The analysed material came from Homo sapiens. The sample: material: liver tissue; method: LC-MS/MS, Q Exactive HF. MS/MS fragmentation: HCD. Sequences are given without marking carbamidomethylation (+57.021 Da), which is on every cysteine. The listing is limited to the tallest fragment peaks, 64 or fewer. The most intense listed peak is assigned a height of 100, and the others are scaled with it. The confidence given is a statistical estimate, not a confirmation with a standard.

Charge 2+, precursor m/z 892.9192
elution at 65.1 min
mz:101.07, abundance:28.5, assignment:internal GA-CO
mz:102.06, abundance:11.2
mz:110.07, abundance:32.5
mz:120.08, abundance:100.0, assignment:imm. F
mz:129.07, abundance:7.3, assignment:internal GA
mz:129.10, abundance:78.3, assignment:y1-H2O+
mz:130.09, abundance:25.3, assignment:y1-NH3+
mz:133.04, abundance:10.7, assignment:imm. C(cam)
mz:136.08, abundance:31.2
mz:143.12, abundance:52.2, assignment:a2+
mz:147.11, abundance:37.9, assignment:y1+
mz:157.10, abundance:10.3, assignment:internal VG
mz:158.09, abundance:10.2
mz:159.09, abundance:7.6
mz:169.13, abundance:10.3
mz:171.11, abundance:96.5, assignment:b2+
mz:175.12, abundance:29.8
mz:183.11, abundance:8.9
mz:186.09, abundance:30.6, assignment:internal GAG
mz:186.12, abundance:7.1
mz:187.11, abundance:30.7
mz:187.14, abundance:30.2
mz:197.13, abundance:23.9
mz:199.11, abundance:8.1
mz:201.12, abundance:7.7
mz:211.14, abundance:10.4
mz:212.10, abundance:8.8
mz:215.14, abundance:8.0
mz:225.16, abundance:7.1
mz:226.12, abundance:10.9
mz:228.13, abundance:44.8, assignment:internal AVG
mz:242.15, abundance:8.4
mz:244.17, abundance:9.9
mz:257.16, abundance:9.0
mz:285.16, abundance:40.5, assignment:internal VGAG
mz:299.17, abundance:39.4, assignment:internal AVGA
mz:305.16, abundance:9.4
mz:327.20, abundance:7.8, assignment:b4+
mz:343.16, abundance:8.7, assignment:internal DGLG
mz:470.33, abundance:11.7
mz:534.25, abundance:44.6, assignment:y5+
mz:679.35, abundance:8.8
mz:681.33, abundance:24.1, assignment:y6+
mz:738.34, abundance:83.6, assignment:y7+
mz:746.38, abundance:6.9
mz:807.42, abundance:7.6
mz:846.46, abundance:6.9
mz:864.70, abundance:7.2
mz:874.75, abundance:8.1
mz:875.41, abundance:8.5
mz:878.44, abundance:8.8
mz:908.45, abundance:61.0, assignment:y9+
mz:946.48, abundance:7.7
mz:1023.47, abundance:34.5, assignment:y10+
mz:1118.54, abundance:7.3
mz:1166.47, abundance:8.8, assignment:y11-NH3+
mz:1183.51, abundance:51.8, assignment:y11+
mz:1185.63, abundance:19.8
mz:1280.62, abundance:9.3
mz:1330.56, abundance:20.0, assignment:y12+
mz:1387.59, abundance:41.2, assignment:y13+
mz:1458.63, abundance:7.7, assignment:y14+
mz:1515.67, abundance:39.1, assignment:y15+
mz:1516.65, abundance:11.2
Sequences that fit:
  VAVGAGFCDGLGFGDNTK [firm]
Modified residues: only the fixed ones | Elemental formula: C77H117N21O26S | Protein: Glycerol-3-phosphate dehydrogenase [NAD(+)], cytoplasmic (GPD1, P21695) | Protein positions: 207-224 | Organism: Homo sapiens | Precursor neutral mass: 1783.824 Da